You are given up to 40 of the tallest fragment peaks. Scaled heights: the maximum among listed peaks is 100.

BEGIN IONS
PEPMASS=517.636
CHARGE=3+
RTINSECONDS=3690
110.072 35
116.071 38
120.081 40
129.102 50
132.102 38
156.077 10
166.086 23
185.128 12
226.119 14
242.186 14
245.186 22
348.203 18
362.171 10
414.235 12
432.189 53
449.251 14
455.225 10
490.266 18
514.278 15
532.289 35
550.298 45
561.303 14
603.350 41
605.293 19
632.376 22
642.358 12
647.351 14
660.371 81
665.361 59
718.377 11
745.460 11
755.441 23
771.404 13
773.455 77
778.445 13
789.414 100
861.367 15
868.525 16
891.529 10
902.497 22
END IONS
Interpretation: AVKDFVIIPLHTTP, confident, 99%
Modified residues: none
Molecular formula: C74H119N17O19
Theoretical neutral mass: 1549.8868 Da
Cleavages seen: 7 of 13
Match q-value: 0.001
From protein: Deoxyribonuclease gamma (DNASE1L3, Q13609)
Residues the ladder does not order: A1-D4, P9-L10, H11-T13
Assignments: 110.072 = imm. H, 116.071 = y(1), 120.081 = imm. F, 348.203 = PLH internal, 362.171 = DFV internal, 414.235 = b(4), 449.251 = PLHT internal, 455.225 = y(4), 490.266 = VKDF internal, 550.298 = y(5)-H2O, 561.303 = b(5), 632.376 = a(6), 642.358 = b(6)-H2O, 647.351 = y(6)-H2O, 660.371 = b(6), 665.361 = y(6), 745.460 = a(7), 755.441 = b(7)-H2O, 773.455 = b(7), 778.445 = y(7), 868.525 = b(8)-H2O, 891.529 = y(8)

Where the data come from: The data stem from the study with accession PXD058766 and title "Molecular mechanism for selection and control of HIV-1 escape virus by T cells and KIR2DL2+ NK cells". The study's record names Homo sapiens and Human immunodeficiency virus 1. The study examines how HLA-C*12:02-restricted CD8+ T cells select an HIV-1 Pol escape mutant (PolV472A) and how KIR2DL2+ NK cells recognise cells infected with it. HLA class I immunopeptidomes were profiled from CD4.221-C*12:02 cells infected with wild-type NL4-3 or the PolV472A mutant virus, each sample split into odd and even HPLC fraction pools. Sample conditions: strain: CD4.221-C*12:02; material: B lymphoblastoid cells; treatment: HIV-1 NL4-3 PolV472A infection; genotype: virus Pol V472A mutant; time: 3 days post infection; extract: HLA class I peptides (W6/32 immunoprecipitation); fraction: even fraction pool. The peptides were measured without protease digestion. The mass spectrometer was Q Exactive HF.